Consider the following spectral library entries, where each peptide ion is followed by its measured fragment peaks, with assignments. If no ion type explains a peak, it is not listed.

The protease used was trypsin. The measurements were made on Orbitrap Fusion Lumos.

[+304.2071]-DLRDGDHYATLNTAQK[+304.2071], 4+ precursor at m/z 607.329
136.075,0.228 <Imm-Y>
173.092,0.047 <internal AT>
198.087,0.085 <internal NT-18>
216.098,0.078 <internal NT>
281.679,0.149 <y2-17^2>
290.193,0.044 <y2^2>
305.214,0.111 <whole tag>
345.217,0.035 <b3^2>
371.858,0.110 <b7^3>
420.241,0.799 <b1>
426.213,0.197 <b8^3>
449.892,0.272 <b9^3>
451.320,1.000 <y1>
483.574,0.270 <b10^3>
488.754,0.549 <b6^2>
557.283,0.989 <b7^2>
561.368,0.127 <y2-18>
562.352,0.421 <y2-17>
579.378,0.899 <y2>
638.815,0.314 <b8^2>
650.415,0.364 <y3>
674.334,0.495 <b9^2>
715.852,0.593 <b10-18^2>
724.858,0.507 <b10^2>
772.395,0.117 <b11-18^2>
781.398,0.207 <b11^2>
829.413,0.043 <b12-18^2>
838.420,0.306 <b12^2>
848.483,0.039 <y5-17>
865.504,0.085 <y5>
879.937,0.080 <b13-18^2>
976.500,0.129 <b6>
1113.560,0.026 <b7>
How sure: 99%